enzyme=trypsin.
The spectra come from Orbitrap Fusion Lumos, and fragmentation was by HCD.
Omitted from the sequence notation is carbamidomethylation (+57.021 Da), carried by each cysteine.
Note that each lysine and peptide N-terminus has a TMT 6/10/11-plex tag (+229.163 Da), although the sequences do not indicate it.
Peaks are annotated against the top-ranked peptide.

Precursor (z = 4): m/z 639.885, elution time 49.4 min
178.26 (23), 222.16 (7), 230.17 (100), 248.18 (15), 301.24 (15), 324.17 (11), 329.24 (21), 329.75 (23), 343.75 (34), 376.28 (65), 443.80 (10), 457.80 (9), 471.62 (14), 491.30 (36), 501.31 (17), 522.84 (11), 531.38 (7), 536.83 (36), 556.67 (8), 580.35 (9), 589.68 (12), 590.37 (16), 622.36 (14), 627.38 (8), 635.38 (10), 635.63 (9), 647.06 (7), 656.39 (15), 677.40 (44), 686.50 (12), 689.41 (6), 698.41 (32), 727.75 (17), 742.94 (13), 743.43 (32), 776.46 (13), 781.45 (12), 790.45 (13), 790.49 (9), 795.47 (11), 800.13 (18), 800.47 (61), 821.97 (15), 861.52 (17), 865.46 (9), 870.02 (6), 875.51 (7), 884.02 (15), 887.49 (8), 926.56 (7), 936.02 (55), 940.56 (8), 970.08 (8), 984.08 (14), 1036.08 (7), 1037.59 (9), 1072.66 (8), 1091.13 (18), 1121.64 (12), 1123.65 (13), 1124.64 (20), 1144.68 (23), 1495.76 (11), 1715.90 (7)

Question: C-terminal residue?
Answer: Lysine (K).

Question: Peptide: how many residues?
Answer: Length: 18 residues.

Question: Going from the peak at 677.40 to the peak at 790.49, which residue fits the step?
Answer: With a residue mass of 113.08, leucine or isoleucine (L/I) matches the gap of 113.09.

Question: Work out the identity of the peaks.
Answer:
ion	m/z
y1	376.28
y2	491.30
y3	590.37
y4	677.40
y5	790.49
y6	861.52
y9	1144.68
y12^2	742.94
y14^2	821.97
y15^2	887.49
y16^2	936.02
y17^3	743.43
b1	329.24
b2	686.50
b2^2	343.75
b4^2	457.80
b5^2	501.31
b6	1072.66
b6^2	536.83
b9^3	471.62
b13^2	884.02
b13^3	589.68
b14^2	940.56
b14^3	627.38
b15^2	984.08
b15^3	656.39
b16^3	689.41
b17^2	1091.13
b17^3	727.75
b9-NH3^2	698.41
b11-NH3^2	790.45
b13-NH3^2	875.51
a1	301.24
precursor-H2O^4	635.38
precursor-NH3^4	635.63
tag ion	230.17

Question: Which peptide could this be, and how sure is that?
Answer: VKPMSAPSRPSVALSVDK - 0.99